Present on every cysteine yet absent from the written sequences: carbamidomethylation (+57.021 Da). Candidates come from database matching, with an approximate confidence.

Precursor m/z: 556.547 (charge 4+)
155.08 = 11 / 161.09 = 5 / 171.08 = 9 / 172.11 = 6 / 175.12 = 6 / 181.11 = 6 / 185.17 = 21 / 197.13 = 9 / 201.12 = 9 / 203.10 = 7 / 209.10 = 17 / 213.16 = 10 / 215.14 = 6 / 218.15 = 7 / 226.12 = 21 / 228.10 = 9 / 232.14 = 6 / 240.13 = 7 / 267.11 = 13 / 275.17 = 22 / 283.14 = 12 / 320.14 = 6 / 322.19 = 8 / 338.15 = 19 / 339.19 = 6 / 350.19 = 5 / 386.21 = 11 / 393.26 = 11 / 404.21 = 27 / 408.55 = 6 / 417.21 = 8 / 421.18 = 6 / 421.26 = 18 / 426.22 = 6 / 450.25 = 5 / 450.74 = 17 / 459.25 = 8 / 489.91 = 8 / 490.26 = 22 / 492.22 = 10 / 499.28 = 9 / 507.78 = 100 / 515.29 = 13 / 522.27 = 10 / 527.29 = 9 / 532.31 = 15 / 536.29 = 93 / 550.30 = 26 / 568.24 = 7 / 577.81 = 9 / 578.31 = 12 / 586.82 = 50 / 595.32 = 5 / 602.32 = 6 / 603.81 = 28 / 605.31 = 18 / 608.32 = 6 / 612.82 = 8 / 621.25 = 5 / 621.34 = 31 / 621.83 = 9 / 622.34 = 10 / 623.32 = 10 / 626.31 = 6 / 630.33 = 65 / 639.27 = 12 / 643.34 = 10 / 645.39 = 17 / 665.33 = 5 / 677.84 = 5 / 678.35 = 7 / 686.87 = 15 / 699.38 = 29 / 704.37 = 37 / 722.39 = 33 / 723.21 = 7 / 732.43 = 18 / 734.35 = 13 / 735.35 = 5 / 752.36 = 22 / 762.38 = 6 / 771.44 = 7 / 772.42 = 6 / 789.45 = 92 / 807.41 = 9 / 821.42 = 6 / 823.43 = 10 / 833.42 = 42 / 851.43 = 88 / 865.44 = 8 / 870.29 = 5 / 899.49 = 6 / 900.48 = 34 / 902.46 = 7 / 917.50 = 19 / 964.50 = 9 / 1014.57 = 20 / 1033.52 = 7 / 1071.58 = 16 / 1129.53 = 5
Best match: VLAHEATELSTGPQGSLKEGAK [high, 99%]
Mods: none
Elemental formula: C95H159N27O34
Matched intensity: 72%
Cleavages seen: 17 of 21
Measured neutral mass: 2222.159 Da
Order not shown by the fragments: V1-L2, A3-H4, A6-T7, A21-K22
Ion assignments: int. GP at 155.08 | int. AH-CO at 181.11 | a2 at 185.17 | y2-NH3 at 201.12 | int. AH at 209.10 | b2 at 213.16 | y2 at 218.15 | int. PQ at 226.12 | int. HE at 267.11 | y3 at 275.17 | int. GPQ at 283.14 | int. AHE-H2O at 320.14 | int. LAH at 322.19 | int. AHE at 338.15 | y4-H2O at 386.21 | a4 at 393.26 | y4 at 404.21 | b8-H2O++ at 417.21 | b4 at 421.26 | b8++ at 426.22 | y9-H2O++ at 450.25 | y9-NH3++ at 450.74 | y9++ at 459.25 | y10++ at 507.78 | y11-H2O++ at 527.29 | y5 at 532.31 | y11++ at 536.29 | b5 at 550.30 | y12-H2O++ at 577.81 | y12-H2O++ iso1 at 578.31 | y12++ at 586.82 | b12++ at 605.31 | y13++ at 630.33 | y6 at 645.39 | y14++ at 686.87 | b7-H2O at 704.37 | b7 at 722.39 | y7 at 732.43 | y8-H2O at 771.44 | y8-NH3 at 772.42 | y8 at 789.45 | a8 at 823.43 | b8-H2O at 833.42 | b8 at 851.43 | y9-H2O at 899.49 | y9-NH3 at 900.48 | y9 at 917.50 | b9 at 964.50 | y10 at 1014.57 | b10-H2O at 1033.52 | y11 at 1071.58

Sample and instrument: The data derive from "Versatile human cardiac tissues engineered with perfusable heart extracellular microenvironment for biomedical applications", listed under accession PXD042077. Sampled organism(s): Sus scrofa domesticus. Conditions of this sample: material: decellularized heart extracellular matrix hydrogel. Digestion enzyme: trypsin. Fragmentation was carried out by HCD, with Q Exactive HF as the instrument.